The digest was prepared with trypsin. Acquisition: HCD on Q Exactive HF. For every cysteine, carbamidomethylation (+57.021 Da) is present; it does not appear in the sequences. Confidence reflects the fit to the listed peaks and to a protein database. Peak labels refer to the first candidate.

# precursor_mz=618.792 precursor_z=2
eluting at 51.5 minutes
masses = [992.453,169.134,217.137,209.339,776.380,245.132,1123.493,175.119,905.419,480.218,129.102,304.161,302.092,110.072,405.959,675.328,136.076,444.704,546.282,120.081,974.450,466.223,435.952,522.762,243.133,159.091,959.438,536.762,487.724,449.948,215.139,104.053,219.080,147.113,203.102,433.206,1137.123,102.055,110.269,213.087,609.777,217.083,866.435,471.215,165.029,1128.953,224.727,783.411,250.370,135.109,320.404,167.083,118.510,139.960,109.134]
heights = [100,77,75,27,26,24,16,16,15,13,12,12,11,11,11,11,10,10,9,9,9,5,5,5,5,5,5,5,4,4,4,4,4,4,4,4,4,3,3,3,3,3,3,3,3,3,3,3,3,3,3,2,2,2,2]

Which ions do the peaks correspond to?
175.119  y1
304.161  y2
433.206  y3
546.282  y4
675.328  y5
776.380  y6
905.419  y7
992.453  y8
1123.493  y9
245.132  b2
444.704  y7-NH3^2
974.450  y8-H2O
487.724  y8-H2O^2
217.137  a2
215.139  int(EL-CO)
217.083  int(SE)
219.080  int(MS)
243.133  int(EL)
102.055  imm E
104.053  imm M

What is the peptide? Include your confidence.
1. LMSETELEER (prob. 99%)